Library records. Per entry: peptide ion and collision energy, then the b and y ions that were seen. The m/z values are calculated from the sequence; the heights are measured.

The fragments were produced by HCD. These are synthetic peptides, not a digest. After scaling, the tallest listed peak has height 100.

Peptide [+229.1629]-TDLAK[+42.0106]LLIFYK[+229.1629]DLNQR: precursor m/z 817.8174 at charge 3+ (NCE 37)
530.305 (rel. int. 100) = y4,
800.472 (rel. int. 88) = b5,
446.245 (rel. int. 80) = b2,
913.556 (rel. int. 57) = b6,
400.739 (rel. int. 40) = b5²⁺,
630.366 (rel. int. 38) = b4,
961.574 (rel. int. 31) = b12²⁺,
1026.640 (rel. int. 31) = b7,
1312.721 (rel. int. 31) = y8,
175.119 (rel. int. 27) = y1,
559.329 (rel. int. 26) = b3,
1165.653 (rel. int. 20) = y7,
656.864 (rel. int. 17) = y8²⁺,
1003.604 (rel. int. 17) = y14²⁺,
645.331 (rel. int. 16) = y5,
583.330 (rel. int. 15) = y7²⁺,
331.218 (rel. int. 14) = b1,
457.281 (rel. int. 14) = b6²⁺,
713.406 (rel. int. 14) = y9²⁺,
1425.805 (rel. int. 14) = y9,
769.948 (rel. int. 12) = y10²⁺,
1002.589 (rel. int. 11) = y6,
1139.167 (rel. int. 11) = b15²⁺,
303.178 (rel. int. 10) = y2,
417.220 (rel. int. 10) = y3,
826.490 (rel. int. 9) = y11²⁺,
911.543 (rel. int. 8) = y12²⁺,
947.062 (rel. int. 8) = y13²⁺,
1538.889 (rel. int. 8) = y10,
1061.117 (rel. int. 7) = y15²⁺,
904.060 (rel. int. 5) = b11²⁺,
1075.137 (rel. int. 5) = b14²⁺,
501.798 (rel. int. 4) = y6²⁺,
513.823 (rel. int. 4) = b7²⁺,
1286.792 (rel. int. 3) = b9,
1651.973 (rel. int. 3) = y11,
1018.116 (rel. int. 2) = b13²⁺,
1449.855 (rel. int. 1) = b10

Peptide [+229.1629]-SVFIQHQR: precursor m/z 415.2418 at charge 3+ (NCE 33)
563.339 (rel. int. 100) = b3,
416.271 (rel. int. 78) = b2,
175.119 (rel. int. 53) = y1,
440.236 (rel. int. 50) = y3,
568.295 (rel. int. 45) = y4,
303.178 (rel. int. 24) = y2,
676.423 (rel. int. 19) = b4,
414.727 (rel. int. 12) = y6²⁺,
220.622 (rel. int. 10) = y3²⁺,
317.202 (rel. int. 9) = b1,
804.482 (rel. int. 8) = b5,
681.379 (rel. int. 7) = y5,
341.193 (rel. int. 4) = y5²⁺

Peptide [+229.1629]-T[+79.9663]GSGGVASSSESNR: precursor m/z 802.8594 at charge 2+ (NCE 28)
1194.535 (rel. int. 100) = y13,
411.184 (rel. int. 94) = b1,
376.194 (rel. int. 39) = y3,
837.370 (rel. int. 37) = y8,
175.119 (rel. int. 34) = y1,
768.349 (rel. int. 28) = b6,
766.333 (rel. int. 23) = y7,
1050.481 (rel. int. 21) = y11,
839.386 (rel. int. 15) = b7,
555.238 (rel. int. 13) = b3,
1137.513 (rel. int. 12) = y12,
1229.525 (rel. int. 11) = b11,
592.269 (rel. int. 9) = y5,
993.460 (rel. int. 9) = y10,
468.206 (rel. int. 8) = b2,
612.259 (rel. int. 8) = b4,
669.281 (rel. int. 8) = b5

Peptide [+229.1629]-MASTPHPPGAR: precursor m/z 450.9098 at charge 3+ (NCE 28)
497.283 (rel. int. 100) = y5,
620.328 (rel. int. 54) = b4,
249.145 (rel. int. 46) = y5²⁺,
427.723 (rel. int. 30) = b6²⁺,
400.230 (rel. int. 27) = y4,
854.439 (rel. int. 13) = b6,
519.280 (rel. int. 6) = b3,
366.201 (rel. int. 5) = y7²⁺,
634.342 (rel. int. 5) = y6,
175.119 (rel. int. 4) = y1,
200.619 (rel. int. 3) = y4²⁺,
432.248 (rel. int. 3) = b2,
476.250 (rel. int. 3) = b7²⁺,
731.395 (rel. int. 3) = y7,
317.675 (rel. int. 1) = y6²⁺,
588.805 (rel. int. 1) = b10²⁺,
717.380 (rel. int. 1) = b5

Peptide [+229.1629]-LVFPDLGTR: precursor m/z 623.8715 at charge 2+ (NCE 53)
343.254 (rel. int. 100) = b1,
446.272 (rel. int. 80) = y4,
442.323 (rel. int. 61) = b2,
175.119 (rel. int. 54) = y1,
589.391 (rel. int. 25) = b3,
801.471 (rel. int. 13) = b5,
333.188 (rel. int. 10) = y3,
276.167 (rel. int. 7) = y2,
658.352 (rel. int. 6) = y6,
561.299 (rel. int. 3) = y5,
805.420 (rel. int. 3) = y7,
904.489 (rel. int. 1) = y8

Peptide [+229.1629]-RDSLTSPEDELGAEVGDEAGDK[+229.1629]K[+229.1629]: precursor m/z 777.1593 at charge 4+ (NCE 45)
615.812 (rel. int. 100) = b9²⁺,
376.276 (rel. int. 49) = y1,
367.270 (rel. int. 45) = y2²⁺,
680.333 (rel. int. 28) = b10²⁺,
1230.616 (rel. int. 26) = b9,
639.359 (rel. int. 24) = y8²⁺,
558.298 (rel. int. 23) = b8²⁺,
553.335 (rel. int. 19) = y6²⁺,
733.534 (rel. int. 18) = y2,
688.893 (rel. int. 15) = y9²⁺,
889.494 (rel. int. 14) = b6,
251.153 (rel. int. 13) = b2²⁺,
445.251 (rel. int. 13) = b6²⁺,
488.813 (rel. int. 12) = y5²⁺,
453.295 (rel. int. 10) = y4²⁺,
501.298 (rel. int. 10) = b2,
386.271 (rel. int. 9) = b1,
817.443 (rel. int. 9) = y12²⁺,
1359.659 (rel. int. 9) = b10,
294.669 (rel. int. 8) = b3²⁺,
701.414 (rel. int. 8) = b4,
765.386 (rel. int. 8) = b12²⁺,
802.462 (rel. int. 8) = b5,
401.735 (rel. int. 7) = b5²⁺,
588.330 (rel. int. 7) = b3,
905.582 (rel. int. 7) = y4,
1115.589 (rel. int. 7) = b8,
1277.710 (rel. int. 7) = y8,
493.777 (rel. int. 6) = b7²⁺,
753.414 (rel. int. 6) = y10²⁺,
351.211 (rel. int. 5) = b4²⁺,
1105.662 (rel. int. 5) = y6,
193.639 (rel. int. 4) = b1²⁺,
736.875 (rel. int. 4) = b11²⁺,
800.904 (rel. int. 4) = b13²⁺,
976.619 (rel. int. 4) = y5,
424.784 (rel. int. 3) = y3²⁺

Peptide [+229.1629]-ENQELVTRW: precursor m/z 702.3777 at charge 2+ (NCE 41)
730.357 (rel. int. 100) = b4,
843.441 (rel. int. 51) = b5,
601.314 (rel. int. 34) = b3,
359.213 (rel. int. 20) = b1,
1045.542 (rel. int. 19) = y8,
473.256 (rel. int. 17) = b2,
674.398 (rel. int. 16) = y5,
942.509 (rel. int. 16) = b6,
1043.557 (rel. int. 11) = b7,
600.333 (rel. int. 8) = b8²⁺,
205.097 (rel. int. 6) = y1,
361.198 (rel. int. 5) = y2,
462.246 (rel. int. 5) = y3,
561.314 (rel. int. 5) = y4,
931.500 (rel. int. 5) = y7,
803.441 (rel. int. 4) = y6

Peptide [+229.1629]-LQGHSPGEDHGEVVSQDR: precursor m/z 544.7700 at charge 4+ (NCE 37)
528.334 (rel. int. 100) = b3,
333.200 (rel. int. 94) = b4²⁺,
505.237 (rel. int. 89) = y4,
604.305 (rel. int. 87) = y5,
712.824 (rel. int. 87) = y13²⁺,
376.716 (rel. int. 78) = b5²⁺,
889.437 (rel. int. 72) = y8,
703.373 (rel. int. 55) = y6,
175.119 (rel. int. 44) = y1,
575.788 (rel. int. 38) = b9²⁺,
471.313 (rel. int. 34) = b2,
491.902 (rel. int. 34) = b12³⁺,
513.752 (rel. int. 32) = y9²⁺,
756.340 (rel. int. 26) = y14²⁺,
752.425 (rel. int. 25) = b5,
664.297 (rel. int. 23) = y12²⁺,
832.416 (rel. int. 23) = y7,
448.888 (rel. int. 20) = b11³⁺,
343.254 (rel. int. 17) = b1,
665.393 (rel. int. 17) = b4,
737.350 (rel. int. 15) = b12²⁺,
1026.496 (rel. int. 15) = y9,
571.265 (rel. int. 12) = y10²⁺,
418.204 (rel. int. 11) = y3,
429.881 (rel. int. 11) = b10³⁺,
475.552 (rel. int. 9) = y13³⁺,
524.925 (rel. int. 8) = b13³⁺,
672.828 (rel. int. 6) = b11²⁺,
290.146 (rel. int. 4) = y2,
453.753 (rel. int. 4) = b7²⁺,
644.318 (rel. int. 4) = b10²⁺

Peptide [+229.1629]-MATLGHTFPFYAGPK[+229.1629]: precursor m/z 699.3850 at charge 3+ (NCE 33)
471.257 (rel. int. 100) = b7²⁺,
530.350 (rel. int. 88) = y3,
601.387 (rel. int. 67) = y4,
1008.572 (rel. int. 67) = y7,
420.734 (rel. int. 55) = b6²⁺,
473.328 (rel. int. 45) = y2,
703.401 (rel. int. 41) = b5,
764.450 (rel. int. 39) = y5,
544.792 (rel. int. 29) = b8²⁺,
504.789 (rel. int. 26) = y7²⁺,
666.852 (rel. int. 20) = b10²⁺,
593.318 (rel. int. 13) = b9²⁺,
911.519 (rel. int. 13) = y6,
840.460 (rel. int. 12) = b6,
941.508 (rel. int. 12) = b7,
1088.576 (rel. int. 12) = b8,
376.276 (rel. int. 11) = y1,
646.380 (rel. int. 11) = b4,
578.324 (rel. int. 10) = y8²⁺,
748.384 (rel. int. 10) = b11²⁺,
783.902 (rel. int. 7) = b12²⁺,
533.295 (rel. int. 6) = b3,
1155.640 (rel. int. 6) = y8,
237.168 (rel. int. 2) = y2²⁺,
361.211 (rel. int. 2) = b1,
432.248 (rel. int. 2) = b2,
725.888 (rel. int. 2) = y11²⁺,
1256.688 (rel. int. 1) = y9

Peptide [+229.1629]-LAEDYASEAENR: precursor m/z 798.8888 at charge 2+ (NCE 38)
289.162 (rel. int. 100) = y2,
343.254 (rel. int. 72) = b1,
175.119 (rel. int. 64) = y1,
658.361 (rel. int. 57) = b4,
939.417 (rel. int. 38) = y8,
489.242 (rel. int. 35) = y4,
414.291 (rel. int. 31) = b2,
821.424 (rel. int. 19) = b5,
543.334 (rel. int. 17) = b3,
892.461 (rel. int. 15) = b6,
1254.523 (rel. int. 13) = y11,
1108.536 (rel. int. 10) = b8,
1054.444 (rel. int. 9) = y9,
776.353 (rel. int. 8) = y7,
979.493 (rel. int. 8) = b7,
705.316 (rel. int. 6) = y6,
1183.486 (rel. int. 6) = y10,
418.204 (rel. int. 5) = y3,
1179.573 (rel. int. 5) = b9,
618.284 (rel. int. 4) = y5,
1308.616 (rel. int. 3) = b10

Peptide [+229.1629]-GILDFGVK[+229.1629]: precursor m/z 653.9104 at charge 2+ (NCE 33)
628.387 (rel. int. 100) = b4,
679.434 (rel. int. 86) = y4,
376.276 (rel. int. 41) = y1,
400.276 (rel. int. 36) = b2,
513.360 (rel. int. 22) = b3,
794.461 (rel. int. 21) = y5,
532.366 (rel. int. 19) = y3,
907.545 (rel. int. 19) = y6,
287.192 (rel. int. 18) = b1,
931.545 (rel. int. 14) = b7,
832.477 (rel. int. 10) = b6,
775.455 (rel. int. 9) = b5,
475.344 (rel. int. 6) = y2,
1020.629 (rel. int. 3) = y7